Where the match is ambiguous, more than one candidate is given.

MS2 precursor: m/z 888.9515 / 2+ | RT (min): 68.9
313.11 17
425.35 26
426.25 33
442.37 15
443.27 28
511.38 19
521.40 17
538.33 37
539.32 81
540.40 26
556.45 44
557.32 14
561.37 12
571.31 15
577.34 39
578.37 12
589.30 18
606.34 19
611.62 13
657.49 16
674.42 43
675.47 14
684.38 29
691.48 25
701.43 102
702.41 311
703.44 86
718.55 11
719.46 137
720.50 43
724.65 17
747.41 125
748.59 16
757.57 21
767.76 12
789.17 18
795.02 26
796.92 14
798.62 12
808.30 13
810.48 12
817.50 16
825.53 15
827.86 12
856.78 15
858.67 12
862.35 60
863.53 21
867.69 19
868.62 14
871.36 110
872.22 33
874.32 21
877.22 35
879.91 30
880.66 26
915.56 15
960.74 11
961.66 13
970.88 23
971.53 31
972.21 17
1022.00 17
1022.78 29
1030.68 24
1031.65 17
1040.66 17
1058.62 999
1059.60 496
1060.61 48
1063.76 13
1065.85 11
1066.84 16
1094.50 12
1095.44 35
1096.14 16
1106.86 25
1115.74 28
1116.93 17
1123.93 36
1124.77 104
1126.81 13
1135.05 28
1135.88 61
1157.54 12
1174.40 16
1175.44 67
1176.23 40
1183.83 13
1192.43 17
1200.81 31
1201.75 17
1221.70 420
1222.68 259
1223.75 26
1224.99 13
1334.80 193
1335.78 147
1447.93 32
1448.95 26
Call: GNSAILYPVDGIWSER 0.99
Mods: none; Elemental formula: C80H121N21O25; Monoisotopic mass: 1775.8842 Da; Intensity explained: 71%; Protein match: DUF917 domain-containing protein (CD630_17170, Q186S6); Residues: 157-172; Species: Clostridioides difficile
Marked peaks:
- y4, 577.34
- y6, 747.41
- y7, 862.35
- y9, 1058.62
- y10, 1221.70
- y11, 1334.80
- y12, 1447.93
- b5, 443.27
- b6, 556.45
- b7, 719.46
- b10, 1030.68
- b12, 1200.81
- b5-H2O, 425.35
- b5-NH3, 426.25
- b6-H2O, 538.33
- b6-NH3, 539.32
- b7-H2O, 701.43
- b7-NH3, 702.41
- a7, 691.48
- b6-NH3 M+1, 540.40
- b6 M+1, 557.32
- y4 M+1, 578.37
- b7-NH3 M+1, 703.44
- b7 M+1, 720.50
- y6 M+1, 748.59
- y7 M+1, 863.53
- b10 M+1, 1031.65
- y9 M+1, 1059.60
- b12 M+1, 1201.75
- y10 M+1, 1222.68
- y11 M+1, 1335.78
- y12 M+1, 1448.95

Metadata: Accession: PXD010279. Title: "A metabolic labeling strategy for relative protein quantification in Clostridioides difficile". This sample is of Clostridioides difficile 630 origin. Conditions of this sample: strain: 630Δerm; material: cells; extract: cytosolic protein fraction; medium: brain heart infusion (BHI) complex medium; time: late exponential phase; internal standard: 15N-labelled cells grown on 15N-CDCM. Peptides were produced with trypsin as the protease. Spectra were acquired by CID fragmentation; the instrument was LTQ Orbitrap Velos. Fragment masses are of low resolution, good to about 0.5 m/z.